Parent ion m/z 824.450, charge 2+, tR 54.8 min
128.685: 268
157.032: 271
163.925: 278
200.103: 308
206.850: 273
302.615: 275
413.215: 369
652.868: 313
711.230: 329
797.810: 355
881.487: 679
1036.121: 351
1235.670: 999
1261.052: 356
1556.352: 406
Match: AQAAAPASVPAQAPK(+114.04)R
Estimated confidence: tentative
Runners-up: none
Neutral mass: 1646.885 Da
Peaks accounted for:
128.685: 268 (?)
157.032: 271 (?)
163.925: 278 (?)
200.103: 308 (b2)
206.850: 273 (?)
302.615: 275 (?)
413.215: 369 (b5)
652.868: 313 (?)
711.230: 329 (?)
797.810: 355 (?)
881.487: 679 (y7)
1036.121: 351 (?)
1235.670: 999 (y11)
1261.052: 356 (?)
1556.352: 406 (?)

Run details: Origin (species): Homo sapiens. Cleavage enzyme: trypsin. MS/MS acquired on Q Exactive.